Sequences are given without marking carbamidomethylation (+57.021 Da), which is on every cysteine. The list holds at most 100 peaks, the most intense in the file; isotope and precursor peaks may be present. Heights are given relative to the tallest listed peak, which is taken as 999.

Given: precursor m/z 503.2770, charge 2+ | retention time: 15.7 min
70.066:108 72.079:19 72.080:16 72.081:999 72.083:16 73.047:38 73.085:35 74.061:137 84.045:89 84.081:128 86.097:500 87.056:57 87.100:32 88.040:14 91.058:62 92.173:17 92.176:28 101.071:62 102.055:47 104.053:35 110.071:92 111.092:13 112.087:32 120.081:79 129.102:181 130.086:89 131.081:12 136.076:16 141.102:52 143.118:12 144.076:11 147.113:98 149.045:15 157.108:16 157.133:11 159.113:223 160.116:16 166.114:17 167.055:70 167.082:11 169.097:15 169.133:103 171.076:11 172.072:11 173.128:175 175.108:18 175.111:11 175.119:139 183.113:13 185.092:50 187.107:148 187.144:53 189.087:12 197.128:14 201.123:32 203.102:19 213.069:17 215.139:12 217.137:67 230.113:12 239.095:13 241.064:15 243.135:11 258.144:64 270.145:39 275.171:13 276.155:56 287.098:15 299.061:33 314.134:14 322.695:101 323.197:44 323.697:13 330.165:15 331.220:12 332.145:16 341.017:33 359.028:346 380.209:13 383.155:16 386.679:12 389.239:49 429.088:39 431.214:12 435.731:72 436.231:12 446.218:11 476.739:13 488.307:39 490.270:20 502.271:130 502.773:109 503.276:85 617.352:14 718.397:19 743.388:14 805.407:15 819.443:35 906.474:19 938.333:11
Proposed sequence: VSTTEVIEK
Estimated probability: 99%
Monoisotopic mass: 1004.5390 Da
Error: +0.5 ppm
Share of listed intensity explained: 55%
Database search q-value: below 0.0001
Fragment matches: 147.113 y1 | 276.155 y2 | 389.239 y3 | 488.307 y4 | 617.352 y5 | 718.397 y6 | 819.443 y7 | 906.474 y8 | 187.107 b2 | 129.102 y1-18 | 130.086 y1-17 | 258.144 y2-18 | 169.097 b2-18 | 270.145 b3-18 | 159.113 a2 | 503.276 parent^2 | 171.076 int ST-18 | 175.108 int TT-28 | 185.092 int TT-18 | 189.087 int ST | 203.102 int TT | 215.139 int IE-28 | 243.135 int IE | 314.134 int TTE-18 | 330.165 int TEV | 332.145 int TTE | 431.214 int TTEV | 72.081 V immonium | 74.061 T immonium | 84.045 E-18 immonium | 84.081 K-17 immonium | 86.097 L/I immonium | 102.055 E immonium | 73.085 V immonium iso1 | 87.100 L/I immonium iso1 | 160.116 a2 iso1

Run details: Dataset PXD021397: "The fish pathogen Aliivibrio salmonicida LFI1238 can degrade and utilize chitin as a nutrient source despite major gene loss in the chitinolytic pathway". Organism: Aliivibrio salmonicida LFI1238. Conditions of this sample: strain: LFI1238; medium: minimal medium with 1% beta-chitin as sole carbon source; time: mid-exponential phase. The proteins had been digested by trypsin. The fragmentation method was HCD, and the measurements were made on Q Exactive.